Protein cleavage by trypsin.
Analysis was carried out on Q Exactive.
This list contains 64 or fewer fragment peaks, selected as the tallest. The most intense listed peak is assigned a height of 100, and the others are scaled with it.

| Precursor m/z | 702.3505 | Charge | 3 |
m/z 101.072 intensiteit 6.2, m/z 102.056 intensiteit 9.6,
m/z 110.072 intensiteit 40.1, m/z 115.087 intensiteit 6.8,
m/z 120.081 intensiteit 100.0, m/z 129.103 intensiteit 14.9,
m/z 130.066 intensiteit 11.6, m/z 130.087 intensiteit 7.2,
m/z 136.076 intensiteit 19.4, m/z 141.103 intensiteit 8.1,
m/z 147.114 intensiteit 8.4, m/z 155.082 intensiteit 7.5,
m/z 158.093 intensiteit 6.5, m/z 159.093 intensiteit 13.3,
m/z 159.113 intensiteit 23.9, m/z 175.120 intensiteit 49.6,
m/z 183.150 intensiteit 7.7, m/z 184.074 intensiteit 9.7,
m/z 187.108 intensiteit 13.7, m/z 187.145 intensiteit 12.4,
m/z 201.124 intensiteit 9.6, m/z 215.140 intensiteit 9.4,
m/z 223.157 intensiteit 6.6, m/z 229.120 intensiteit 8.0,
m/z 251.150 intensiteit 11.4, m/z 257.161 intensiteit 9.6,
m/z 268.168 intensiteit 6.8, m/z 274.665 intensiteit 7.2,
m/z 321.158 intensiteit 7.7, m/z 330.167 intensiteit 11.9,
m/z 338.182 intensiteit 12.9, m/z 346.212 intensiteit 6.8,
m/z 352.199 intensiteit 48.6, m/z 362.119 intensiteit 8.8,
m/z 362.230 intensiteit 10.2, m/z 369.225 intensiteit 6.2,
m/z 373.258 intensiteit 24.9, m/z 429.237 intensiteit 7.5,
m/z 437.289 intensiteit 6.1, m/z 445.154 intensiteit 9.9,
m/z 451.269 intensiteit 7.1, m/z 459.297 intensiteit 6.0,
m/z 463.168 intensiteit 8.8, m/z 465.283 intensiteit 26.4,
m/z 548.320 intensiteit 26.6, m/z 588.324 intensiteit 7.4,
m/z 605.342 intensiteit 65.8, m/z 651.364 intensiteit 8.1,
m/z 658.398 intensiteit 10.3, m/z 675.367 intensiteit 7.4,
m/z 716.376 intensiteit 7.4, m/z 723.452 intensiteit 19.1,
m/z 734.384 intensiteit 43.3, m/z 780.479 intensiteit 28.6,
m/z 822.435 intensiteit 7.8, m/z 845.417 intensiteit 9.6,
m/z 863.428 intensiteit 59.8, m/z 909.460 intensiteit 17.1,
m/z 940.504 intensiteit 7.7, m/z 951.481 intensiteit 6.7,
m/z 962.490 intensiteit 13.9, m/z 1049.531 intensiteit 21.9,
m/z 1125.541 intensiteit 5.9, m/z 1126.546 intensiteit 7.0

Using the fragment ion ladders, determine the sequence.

Since the precursor at m/z 702.3505 has charge 3+, its neutral mass is 2104.030 Da.

From a start of water plus a proton (19.018), the y ions read from the C-terminal end:
y1 175.120: +156.102 = R
y2 338.182: +163.062 = Y
y3 451.269: +113.087 = L/I
y4 548.320: +97.051 = P
y5 605.342: +57.022 = G
y6 734.384: +129.042 = E
y7 863.428: +129.044 = E
y8 962.490: +99.062 = V
y9 1049.531: +87.041 = S
From the final y ion to the whole peptide (MH+): 1055.51 = a stretch of undetermined residues

b-ion ladder, read starting at the N-terminus, from a single proton (1.007):
b2 215.140: +214.133 = tentatively L/I + T, order unknown
b3 352.199: +137.059 = H
b4 465.283: +113.084 = L/I
b5 651.364: +186.081 = W
b? 909.460: +258.096 = tentatively E + E

The complement of y 1049.531 lies 147.05 from b 909.460: F

Reading, N- to C-terminus: <214.133>HLW<258.096>FSVEEGPLYR (unresolved stretches are given as masses). Leu and Ile weigh the same, so both are written L.

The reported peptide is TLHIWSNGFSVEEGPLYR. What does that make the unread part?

The gap of 214.133 is TL, calculated 214.132.
The gap of 258.096 is SNG, calculated 258.096.
Total: 2104.038 Da calculated, 2104.030 Da from the precursor.

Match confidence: 0.99
Matched peaks:
| m/z | ion |
|---|---|
| 175.12 | y1 |
| 338.18 | y2 |
| 451.27 | y3 |
| 548.32 | y4 |
| 274.67 | y4²⁺ |
| 605.34 | y5 |
| 734.38 | y6 |
| 863.43 | y7 |
| 962.49 | y8 |
| 1049.53 | y9 |
| 215.14 | b2 |
| 352.20 | b3 |
| 465.28 | b4 |
| 651.36 | b5 |
| 909.46 | b8 |
| 158.09 | y1-NH3 |
| 321.16 | y2-NH3 |
| 716.38 | y6-H2O |
| 845.42 | y7-H2O |
| 1125.54 | b10-H2O |
| 1126.55 | b10-NH3 |
| 187.15 | a2 |
| 437.29 | a4 |
| 155.08 | int(GP) |
| 159.11 | int(SV-CO) |
| 187.11 | int(SV) |
| 201.12 | int(VE-CO) |
| 223.16 | int(LH-CO) |
| 229.12 | int(VE) |
| 251.15 | int(LH) |
| 268.17 | int(GPL) |
| 102.06 | Imm-E |
| 110.07 | Imm-H |
| 120.08 | Imm-F |
| 136.08 | Imm-Y |
| 159.09 | Imm-W |